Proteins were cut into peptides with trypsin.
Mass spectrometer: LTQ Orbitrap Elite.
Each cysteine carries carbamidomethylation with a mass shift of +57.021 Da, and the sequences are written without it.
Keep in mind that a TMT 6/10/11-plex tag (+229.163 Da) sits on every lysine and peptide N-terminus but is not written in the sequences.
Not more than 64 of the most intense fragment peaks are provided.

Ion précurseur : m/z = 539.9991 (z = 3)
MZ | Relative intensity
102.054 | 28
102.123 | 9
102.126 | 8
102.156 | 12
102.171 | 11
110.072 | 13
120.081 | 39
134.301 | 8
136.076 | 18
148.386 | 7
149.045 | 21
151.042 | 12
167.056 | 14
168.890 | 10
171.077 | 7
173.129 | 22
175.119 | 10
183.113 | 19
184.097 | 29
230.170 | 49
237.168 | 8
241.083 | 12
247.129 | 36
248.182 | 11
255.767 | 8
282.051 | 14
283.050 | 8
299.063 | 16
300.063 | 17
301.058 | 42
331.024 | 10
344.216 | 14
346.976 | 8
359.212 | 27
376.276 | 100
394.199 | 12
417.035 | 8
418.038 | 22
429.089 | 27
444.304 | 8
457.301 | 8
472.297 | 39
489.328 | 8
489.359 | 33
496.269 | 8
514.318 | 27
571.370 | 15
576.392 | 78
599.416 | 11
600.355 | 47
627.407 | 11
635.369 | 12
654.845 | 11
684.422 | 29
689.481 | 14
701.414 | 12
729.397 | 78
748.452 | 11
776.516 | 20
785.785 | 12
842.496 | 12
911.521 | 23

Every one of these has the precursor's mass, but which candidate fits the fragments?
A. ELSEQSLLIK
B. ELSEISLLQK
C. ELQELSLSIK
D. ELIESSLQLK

The answer is C. Matched b and y ions by option: 4 for A, 3 for B, 8 for C and 4 for D.

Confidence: 0.99
Assignments:
  102.054 imm. E
  230.170 cleaved tag
  359.212 b1
  376.276 y1
  444.304 a2
  472.297 b2
  489.359 y2
  576.392 y3
  600.355 b3
  689.481 y4
  729.397 b4